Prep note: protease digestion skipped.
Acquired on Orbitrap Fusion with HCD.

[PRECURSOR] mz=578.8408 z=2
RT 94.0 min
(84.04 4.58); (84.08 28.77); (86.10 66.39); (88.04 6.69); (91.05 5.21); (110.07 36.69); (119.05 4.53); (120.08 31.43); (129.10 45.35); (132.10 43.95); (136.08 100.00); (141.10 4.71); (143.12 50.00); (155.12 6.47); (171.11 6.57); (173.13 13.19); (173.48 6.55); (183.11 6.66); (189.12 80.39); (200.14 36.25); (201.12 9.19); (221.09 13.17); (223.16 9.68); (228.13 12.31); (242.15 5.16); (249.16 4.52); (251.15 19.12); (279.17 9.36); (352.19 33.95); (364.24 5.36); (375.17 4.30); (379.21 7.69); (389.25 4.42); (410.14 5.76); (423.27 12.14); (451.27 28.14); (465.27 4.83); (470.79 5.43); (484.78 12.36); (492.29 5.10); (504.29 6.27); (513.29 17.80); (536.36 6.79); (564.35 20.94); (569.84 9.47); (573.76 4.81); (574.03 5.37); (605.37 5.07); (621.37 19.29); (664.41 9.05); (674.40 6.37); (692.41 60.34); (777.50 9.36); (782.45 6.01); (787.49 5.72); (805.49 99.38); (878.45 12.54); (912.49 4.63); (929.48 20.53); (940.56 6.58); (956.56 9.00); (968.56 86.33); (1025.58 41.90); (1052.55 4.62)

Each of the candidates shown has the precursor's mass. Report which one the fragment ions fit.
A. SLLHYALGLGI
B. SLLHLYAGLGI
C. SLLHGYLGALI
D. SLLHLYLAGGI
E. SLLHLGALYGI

Best fit: E
The b and y ions that match come to 9 for A, 10 for B, 7 for C, 10 for D and 15 for E.

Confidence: high, 99%
Fragment ions: 86.10: immonium L/I, 110.07: immonium H, 132.10: y1+, 136.08: immonium Y, 171.11: y2-H2O+, 173.13: a2+, 183.11: b2-H2O+, 189.12: y2+, 201.12: b2+, 221.09: int YG, 223.16: int LH-CO, 242.15: int LGA, 251.15: int LH, 352.19: y3+, 364.24: int LLH, 379.21: int HLGA, 423.27: a4+, 451.27: b4+, 465.27: y4+, 484.78: b9++, 504.29: b10-H2O++, 513.29: b10++, 536.36: a5+, 564.35: b5+, 569.84: precursor-H2O++, 621.37: b6+, 664.41: a7+, 674.40: b7-H2O+, 692.41: b7+, 777.50: a8+, 787.49: b8-H2O+, 805.49: b8+, 940.56: a9+, 956.56: y9+, 968.56: b9+, 1025.58: b10+
Likely also present: NIM[Oxidation]DFKLFL/2 at m/z 578.81, with 228.13: b2+, 279.17: y2+, 375.17: b3+, 782.45: y6+, 878.45: b7+, 929.48: y7+